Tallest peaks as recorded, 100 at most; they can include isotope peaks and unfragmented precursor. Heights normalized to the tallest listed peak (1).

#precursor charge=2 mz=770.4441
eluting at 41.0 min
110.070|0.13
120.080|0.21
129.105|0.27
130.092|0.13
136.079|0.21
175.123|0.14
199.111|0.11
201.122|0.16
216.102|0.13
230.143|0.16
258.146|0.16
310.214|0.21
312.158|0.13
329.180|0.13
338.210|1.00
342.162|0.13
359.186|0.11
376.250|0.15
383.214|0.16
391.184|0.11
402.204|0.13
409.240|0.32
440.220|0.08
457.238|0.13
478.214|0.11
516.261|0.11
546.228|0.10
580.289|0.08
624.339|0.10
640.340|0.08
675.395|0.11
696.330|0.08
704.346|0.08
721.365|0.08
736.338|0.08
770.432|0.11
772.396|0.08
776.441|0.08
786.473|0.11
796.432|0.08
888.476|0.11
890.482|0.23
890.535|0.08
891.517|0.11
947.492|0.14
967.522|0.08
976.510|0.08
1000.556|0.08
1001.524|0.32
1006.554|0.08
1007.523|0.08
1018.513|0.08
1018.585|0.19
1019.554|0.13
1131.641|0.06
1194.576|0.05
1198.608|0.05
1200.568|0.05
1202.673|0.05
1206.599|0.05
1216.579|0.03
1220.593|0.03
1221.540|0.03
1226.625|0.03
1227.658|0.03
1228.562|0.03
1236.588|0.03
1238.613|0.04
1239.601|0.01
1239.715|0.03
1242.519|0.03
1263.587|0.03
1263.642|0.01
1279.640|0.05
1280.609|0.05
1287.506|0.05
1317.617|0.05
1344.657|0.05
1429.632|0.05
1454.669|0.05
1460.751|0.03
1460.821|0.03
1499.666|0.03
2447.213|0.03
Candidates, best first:
1) (pyro)-QLLALQSQLADTKK (90%)
Modified residues: cyclisation to pyroglutamate on the N-terminus
Calculated monoisotopic mass: 1538.8668 Da
Precursor mass error: +4.4 ppm
Protein match: Myosin-10 (MYH10, A0A5F9CXR1)
Protein positions: 1396-1409
Organism: Oryctolagus cuniculus
Neutral mass: 1538.874 Da
Order not shown by the fragments: Q1-L3, L5-Q6, S7-Q8, L9-D11, T12-K14
Fragment matches: 376.250 is y3+ | 675.395 is y6+ | 890.482 is y8+ | 1131.641 is y10+ | 1202.673 is y11+ | 338.210 is b3+ | 409.240 is b4+ | 1001.524 is y9-NH3+ | 310.214 is a3+ | 770.432 is precursor++ | 329.180 is int(LQS) | 457.238 is int(LQSQ)

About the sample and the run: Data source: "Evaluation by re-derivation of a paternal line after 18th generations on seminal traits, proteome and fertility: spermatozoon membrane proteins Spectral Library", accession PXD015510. Organism: Oryctolagus cuniculus cuniculus. Sample details: strain: paternal line R; material: spermatozoa. Protease used: trypsin. Spectra were acquired on TripleTOF 5600.